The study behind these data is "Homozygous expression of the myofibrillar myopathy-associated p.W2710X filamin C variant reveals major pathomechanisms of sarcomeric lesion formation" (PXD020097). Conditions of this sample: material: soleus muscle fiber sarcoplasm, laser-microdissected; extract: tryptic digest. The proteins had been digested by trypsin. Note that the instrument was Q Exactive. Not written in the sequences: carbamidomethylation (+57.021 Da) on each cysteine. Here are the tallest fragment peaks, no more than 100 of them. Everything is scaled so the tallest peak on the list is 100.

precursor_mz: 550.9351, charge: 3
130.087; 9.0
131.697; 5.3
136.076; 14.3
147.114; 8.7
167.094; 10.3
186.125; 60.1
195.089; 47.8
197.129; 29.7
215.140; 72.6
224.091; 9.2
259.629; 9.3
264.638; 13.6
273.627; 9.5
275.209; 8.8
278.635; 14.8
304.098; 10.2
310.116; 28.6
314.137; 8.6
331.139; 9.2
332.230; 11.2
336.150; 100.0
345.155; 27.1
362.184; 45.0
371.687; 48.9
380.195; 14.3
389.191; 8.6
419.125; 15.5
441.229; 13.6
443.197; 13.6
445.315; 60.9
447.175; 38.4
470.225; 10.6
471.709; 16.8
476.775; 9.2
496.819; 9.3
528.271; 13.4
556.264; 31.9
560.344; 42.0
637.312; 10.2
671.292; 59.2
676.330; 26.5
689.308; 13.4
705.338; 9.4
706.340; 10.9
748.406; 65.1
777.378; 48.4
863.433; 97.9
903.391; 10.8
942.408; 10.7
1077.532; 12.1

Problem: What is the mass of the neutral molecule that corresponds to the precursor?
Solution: First m/z − 1.00728, then × 3: 1649.783 Da.

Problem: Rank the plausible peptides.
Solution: EIHGHDVDGMDLGKK (99%)

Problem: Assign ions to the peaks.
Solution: [(130.087, "y1-NH3"), (147.114, "y1"), (167.094, "internal HG-CO"), (186.125, "internal GK"), (195.089, "internal HG"), (215.140, "a2"), (275.209, "y2"), (278.635, "b5-H2O++"), (304.098, "internal DGM"), (310.116, "internal GHD"), (332.230, "y3"), (336.150, "b6-H2O++"), (345.155, "b6++"), (362.184, "b3-H2O"), (380.195, "b3"), (419.125, "internal DGMD"), (443.197, "b8-H2O++"), (445.315, "y4"), (447.175, "internal HGHD"), (470.225, "y13+++"), (471.709, "b9-H2O++"), (556.264, "b5-H2O"), (560.344, "y5"), (671.292, "b6-H2O"), (689.308, "b6"), (748.406, "y7"), (863.433, "y8"), (903.391, "b8"), (942.408, "b9-H2O"), (1077.532, "y10")]